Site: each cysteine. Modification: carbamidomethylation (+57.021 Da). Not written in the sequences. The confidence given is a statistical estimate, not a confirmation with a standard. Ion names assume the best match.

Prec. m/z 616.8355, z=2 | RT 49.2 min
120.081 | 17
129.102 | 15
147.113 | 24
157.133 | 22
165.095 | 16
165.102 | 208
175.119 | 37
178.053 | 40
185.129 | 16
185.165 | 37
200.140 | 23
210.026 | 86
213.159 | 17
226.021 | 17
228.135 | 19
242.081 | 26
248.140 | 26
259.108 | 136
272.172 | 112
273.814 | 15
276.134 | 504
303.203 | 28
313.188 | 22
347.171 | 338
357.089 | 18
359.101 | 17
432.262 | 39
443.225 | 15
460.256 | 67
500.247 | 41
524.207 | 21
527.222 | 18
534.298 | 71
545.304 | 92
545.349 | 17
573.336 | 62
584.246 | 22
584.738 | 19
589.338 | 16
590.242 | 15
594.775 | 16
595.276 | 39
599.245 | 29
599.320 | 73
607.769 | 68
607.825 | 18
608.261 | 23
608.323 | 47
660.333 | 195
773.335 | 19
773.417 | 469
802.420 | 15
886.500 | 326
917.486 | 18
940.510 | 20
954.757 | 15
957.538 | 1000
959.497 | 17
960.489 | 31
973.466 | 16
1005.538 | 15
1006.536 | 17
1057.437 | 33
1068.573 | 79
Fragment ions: 147.113 y1 +K, 303.203 y3 +GV, 545.304 y5 +NQ, 660.333 y6 +D, 773.417 y7 +L, 886.500 y8 +I, 957.538 y9 +A, 276.134 b2 +FQ, 347.171 b3 +A, 460.256 b4 +I, 573.336 b5 +L, 129.102 y1-H2O, 940.510 y9-NH3, 1068.573 y10-NH3, 534.298 y10-H2O^2, 259.108 b2-NH3, 443.225 b4-NH3, 248.140 a2, 432.262 a4, 545.349 a5, 607.825 p-H2O^2, 608.323 p-NH3^2, 157.133 AI-CO internal, 185.129 AI internal, 313.188 QAI internal, 120.081 imm F
Putative peptide: FQAILDNQGVK [99%]
Chemical formula: C55H89N15O17
Calculated monoisotopic mass: 1231.6561 Da
Mass error: +0.3 ppm
Share of listed intensity explained: 74%

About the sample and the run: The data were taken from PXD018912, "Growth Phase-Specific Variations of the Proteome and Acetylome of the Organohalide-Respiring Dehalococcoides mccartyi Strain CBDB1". The sample was prepared from Dehalococcoides mccartyi CBDB1. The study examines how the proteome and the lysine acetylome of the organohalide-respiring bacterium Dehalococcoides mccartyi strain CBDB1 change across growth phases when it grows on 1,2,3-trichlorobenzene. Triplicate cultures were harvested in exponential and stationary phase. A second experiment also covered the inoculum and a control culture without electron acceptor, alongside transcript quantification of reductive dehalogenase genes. Protein cleavage by trypsin.